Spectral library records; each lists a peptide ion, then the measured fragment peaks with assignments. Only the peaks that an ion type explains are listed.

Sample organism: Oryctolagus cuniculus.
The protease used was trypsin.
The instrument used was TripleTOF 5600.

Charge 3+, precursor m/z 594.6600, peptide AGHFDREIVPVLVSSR
110.071 -- 204 Imm-H | 169.133 -- 162 internal VP-CO | 175.119 -- 58 y1 | 197.129 -- 209 internal VP |
213.160 -- 61 internal IV | 245.126 -- 71 y2-NH3 | 266.124 -- 150 b3 | 310.213 -- 200 internal IVP |
332.156 -- 106 y3-NH3 | 349.183 -- 114 y3 | 419.203 -- 72 internal FDR | 448.251 -- 269 y4 |
513.262 -- 63 b9^2 | 548.248 -- 64 internal FDRE | 561.335 -- 582 y5 | 656.326 -- 55 a6 |
660.402 -- 309 y6 | 684.323 -- 112 b6 | 739.446 -- 60 y7-H2O | 740.431 -- 63 y7-NH3 |
757.454 -- 999 y7 | 758.926 -- 89 y13^2 | 785.368 -- 228 a7 | 796.336 -- 52 b7-NH3 |
813.362 -- 231 b7 | 898.453 -- 137 a8 | 926.449 -- 407 b8 | 997.524 -- 250 a9 |
1025.515 -- 190 b9
Conf.: 99%